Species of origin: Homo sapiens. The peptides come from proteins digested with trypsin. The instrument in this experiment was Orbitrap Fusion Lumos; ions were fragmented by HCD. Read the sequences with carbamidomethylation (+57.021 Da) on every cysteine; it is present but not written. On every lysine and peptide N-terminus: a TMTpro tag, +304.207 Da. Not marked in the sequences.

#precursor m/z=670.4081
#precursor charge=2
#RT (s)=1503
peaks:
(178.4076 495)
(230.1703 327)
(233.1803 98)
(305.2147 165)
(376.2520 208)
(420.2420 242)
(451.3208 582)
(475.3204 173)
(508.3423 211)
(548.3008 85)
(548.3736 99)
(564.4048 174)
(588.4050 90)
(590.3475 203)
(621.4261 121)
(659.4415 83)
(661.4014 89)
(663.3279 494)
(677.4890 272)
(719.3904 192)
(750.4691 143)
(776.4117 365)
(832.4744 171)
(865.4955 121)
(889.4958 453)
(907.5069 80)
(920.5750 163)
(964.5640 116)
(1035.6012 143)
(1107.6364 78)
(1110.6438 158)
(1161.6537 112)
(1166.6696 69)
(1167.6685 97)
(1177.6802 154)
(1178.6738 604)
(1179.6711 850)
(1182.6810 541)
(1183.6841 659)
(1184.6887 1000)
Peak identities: 451.3208 y1 +K, 564.4048 y2 +I, 621.4261 y3 +G, 750.4691 y4 +E, 865.4955 y5 +D, 964.5640 y6 +V, 376.2520 b1 +A, 475.3204 b2 +V, 590.3475 b3 +D, 719.3904 b4 +E, 776.4117 b5 +G, 889.4958 b6 +I, 661.4014 precursor-H2O^2, 305.2147 cleaved tag
Candidate: AVDEGIK
ID confidence: possible, 40%
Other possibilities: AVEDGIK (unlikely, 35%)
Measured neutral mass: 1338.802 Da